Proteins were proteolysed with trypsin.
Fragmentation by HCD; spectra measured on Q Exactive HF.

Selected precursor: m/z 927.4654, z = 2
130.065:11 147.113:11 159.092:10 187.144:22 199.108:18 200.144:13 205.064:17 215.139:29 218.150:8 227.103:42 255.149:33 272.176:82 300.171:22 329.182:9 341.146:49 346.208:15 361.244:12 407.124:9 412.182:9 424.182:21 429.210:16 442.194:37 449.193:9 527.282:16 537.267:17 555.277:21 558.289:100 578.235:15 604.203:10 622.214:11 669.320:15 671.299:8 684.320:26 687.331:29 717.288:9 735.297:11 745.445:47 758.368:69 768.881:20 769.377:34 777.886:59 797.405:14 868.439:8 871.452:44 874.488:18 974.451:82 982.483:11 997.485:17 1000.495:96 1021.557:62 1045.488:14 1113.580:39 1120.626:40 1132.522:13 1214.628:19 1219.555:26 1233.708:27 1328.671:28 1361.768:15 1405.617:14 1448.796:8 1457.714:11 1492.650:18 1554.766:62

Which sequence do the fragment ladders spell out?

The 2+ precursor at m/z 927.4654 corresponds to a neutral mass of 1852.916 Da.

y series from the C-terminal end, starting value H2O + H+ (19.018):
y1 147.113: +128.095 = K
y2 218.150: +71.037 = A
y3 346.208: +128.058 = Q
y5 558.289: +212.081 = a gap that fits D + P (order open)
y6 687.331: +129.042 = E
y7 758.368: +71.037 = A
y8 871.452: +113.084 = L/I
y9 1000.495: +129.043 = E
y10 1113.580: +113.085 = L/I
y11 1214.628: +101.048 = T
y12 1328.671: +114.043 = N
y13 1457.714: +129.043 = E
y14 1554.766: +97.052 = P
What is left from the last y ion to MH+: 299.16 = a gap that fits L/I + W (order open)

What the steps support is <299.16>PENTLELAE<212.081>QAK; they leave the rest open. L = Leu or Ile.

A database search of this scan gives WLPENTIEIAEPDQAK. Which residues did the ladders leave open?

Gap 299.16 -> WL (299.163)
Gap 212.081 -> PD (212.080)
The peptide's calculated mass is 1852.921 Da.

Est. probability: 0.99
Ion assignments: 147.11 y1 +K, 218.15 y2 +A, 346.21 y3 +Q, 558.29 y5 +PD, 687.33 y6 +E, 758.37 y7 +A, 871.45 y8 +I, 1000.50 y9 +E, 1113.58 y10 +I, 1214.63 y11 +T, 1328.67 y12 +N, 1457.71 y13 +E, 1554.77 y14 +P, 777.89 y14++, 300.17 b2 +WL, 329.18 y3-NH3, 669.32 y6-H2O, 982.48 y9-H2O, 768.88 y14-H2O++, 769.38 y14-NH3++, 272.18 a2, 187.14 int(TI-CO), 199.11 int(PE-CO), 215.14 int(TI), 227.10 int(PE), 341.15 int(PEN), 412.18 int(PDQA), 442.19 int(PENT), 555.28 int(PENTI), 684.32 int(PENTIE), 159.09 imm(W)
Probably mixed in: M(ox)GSDSGALVFEPSTVTIK, charge 2, m/z 927.96; its peaks: 205.06 b2, 361.24 y3, 407.12 b4, 622.21 b7, 735.30 b8, 745.45 y7, 874.49 y8, 1021.56 y9, 1120.63 y10, 1233.71 y11, 1361.77 y13, 1448.80 y14